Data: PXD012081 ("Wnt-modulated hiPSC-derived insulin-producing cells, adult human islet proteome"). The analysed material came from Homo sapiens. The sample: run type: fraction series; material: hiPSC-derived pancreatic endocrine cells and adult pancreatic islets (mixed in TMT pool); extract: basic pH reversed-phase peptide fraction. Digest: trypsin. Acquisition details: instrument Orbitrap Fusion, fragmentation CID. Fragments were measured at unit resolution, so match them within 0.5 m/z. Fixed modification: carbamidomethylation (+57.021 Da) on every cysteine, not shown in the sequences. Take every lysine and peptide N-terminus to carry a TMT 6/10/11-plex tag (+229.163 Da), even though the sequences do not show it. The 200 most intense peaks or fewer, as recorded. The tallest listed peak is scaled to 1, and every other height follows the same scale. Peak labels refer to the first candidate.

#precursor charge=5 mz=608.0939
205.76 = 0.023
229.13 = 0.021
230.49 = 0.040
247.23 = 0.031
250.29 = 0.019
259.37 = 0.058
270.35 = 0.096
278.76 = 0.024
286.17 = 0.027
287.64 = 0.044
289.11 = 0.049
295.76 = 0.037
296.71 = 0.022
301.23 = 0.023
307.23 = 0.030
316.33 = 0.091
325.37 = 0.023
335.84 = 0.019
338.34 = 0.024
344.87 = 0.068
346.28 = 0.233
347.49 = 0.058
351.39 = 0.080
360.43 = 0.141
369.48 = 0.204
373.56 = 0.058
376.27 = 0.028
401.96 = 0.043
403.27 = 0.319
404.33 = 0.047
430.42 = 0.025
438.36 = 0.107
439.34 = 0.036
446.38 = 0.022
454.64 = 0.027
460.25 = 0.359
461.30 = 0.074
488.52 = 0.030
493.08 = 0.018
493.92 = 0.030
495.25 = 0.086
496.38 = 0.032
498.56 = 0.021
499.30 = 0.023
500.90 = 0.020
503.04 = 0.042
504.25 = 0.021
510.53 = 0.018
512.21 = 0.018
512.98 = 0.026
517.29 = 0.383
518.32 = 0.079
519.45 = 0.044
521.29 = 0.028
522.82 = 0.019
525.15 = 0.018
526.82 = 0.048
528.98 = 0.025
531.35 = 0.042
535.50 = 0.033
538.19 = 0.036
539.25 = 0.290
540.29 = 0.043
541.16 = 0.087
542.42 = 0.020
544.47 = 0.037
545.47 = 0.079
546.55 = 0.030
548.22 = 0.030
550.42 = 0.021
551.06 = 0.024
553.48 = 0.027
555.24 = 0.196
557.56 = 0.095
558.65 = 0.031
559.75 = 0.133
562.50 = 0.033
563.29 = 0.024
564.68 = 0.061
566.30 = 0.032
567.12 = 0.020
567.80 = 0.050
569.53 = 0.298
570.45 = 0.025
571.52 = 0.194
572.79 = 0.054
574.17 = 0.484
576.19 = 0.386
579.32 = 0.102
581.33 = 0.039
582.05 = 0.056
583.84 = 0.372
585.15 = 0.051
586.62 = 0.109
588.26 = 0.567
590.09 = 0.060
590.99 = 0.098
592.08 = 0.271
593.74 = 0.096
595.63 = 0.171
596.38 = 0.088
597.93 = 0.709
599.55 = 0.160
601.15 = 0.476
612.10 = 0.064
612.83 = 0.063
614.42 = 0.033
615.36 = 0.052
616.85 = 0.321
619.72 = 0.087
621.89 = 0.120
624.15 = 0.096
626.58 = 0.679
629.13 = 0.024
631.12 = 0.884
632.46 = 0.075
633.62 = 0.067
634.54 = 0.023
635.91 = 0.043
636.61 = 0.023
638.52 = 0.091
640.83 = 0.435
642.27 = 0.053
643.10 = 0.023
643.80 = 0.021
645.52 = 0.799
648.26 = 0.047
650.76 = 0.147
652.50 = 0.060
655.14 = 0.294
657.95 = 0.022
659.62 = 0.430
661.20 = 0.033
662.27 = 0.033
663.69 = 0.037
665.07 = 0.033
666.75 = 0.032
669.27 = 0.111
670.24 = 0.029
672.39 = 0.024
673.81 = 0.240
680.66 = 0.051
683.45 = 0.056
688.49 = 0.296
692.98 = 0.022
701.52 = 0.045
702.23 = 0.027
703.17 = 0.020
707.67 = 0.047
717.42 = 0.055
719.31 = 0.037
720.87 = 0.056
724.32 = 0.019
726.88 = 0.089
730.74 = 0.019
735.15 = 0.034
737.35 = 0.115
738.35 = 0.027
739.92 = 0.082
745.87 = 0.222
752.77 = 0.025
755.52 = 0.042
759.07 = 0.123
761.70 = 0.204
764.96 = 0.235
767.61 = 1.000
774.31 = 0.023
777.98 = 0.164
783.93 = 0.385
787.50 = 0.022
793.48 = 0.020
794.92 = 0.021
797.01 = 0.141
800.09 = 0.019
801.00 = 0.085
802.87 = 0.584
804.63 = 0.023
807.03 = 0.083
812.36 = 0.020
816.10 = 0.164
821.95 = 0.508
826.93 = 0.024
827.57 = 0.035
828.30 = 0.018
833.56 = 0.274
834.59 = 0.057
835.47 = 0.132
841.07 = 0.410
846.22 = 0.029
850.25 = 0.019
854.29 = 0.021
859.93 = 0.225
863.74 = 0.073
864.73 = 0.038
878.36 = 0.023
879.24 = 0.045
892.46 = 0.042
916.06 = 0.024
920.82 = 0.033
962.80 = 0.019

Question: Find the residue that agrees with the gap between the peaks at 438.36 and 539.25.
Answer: It works out to 100.89, which fits threonine (T) (residue mass 101.05).

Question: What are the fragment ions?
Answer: 346.28 y4+, 403.27 y5+ +G, 460.25 y6+ +G, 517.29 y7+ +G, 574.17 y8+ +G, 631.12 y9+ +G, 316.33 y9++, 688.49 y10+ +G, 767.61 y28+++, 301.23 b1+ +A, 438.36 b2+ +H, 539.25 b3+ +T, 270.35 b3++, 737.35 b5+ +PT, 369.48 b5++, 783.93 b23+++, 802.87 b24+++ +G, 821.95 b25+++ +G, 841.07 b26+++ +G, 833.56 y22++ or y30+++, 404.33 y5+ isotope, 439.34 b2+ isotope, 461.30 y6+ isotope, 518.32 y7+ isotope, 540.29 b3+ isotope, 738.35 b5+ isotope

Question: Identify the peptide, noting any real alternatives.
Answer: AHTPTPGIYM[Oxidation]GRPTHSGGGGGGGGGGGGGGGGR (0.98)

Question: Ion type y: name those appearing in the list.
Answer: y4, y5, y6, y7, y8, y9, y10 and y28.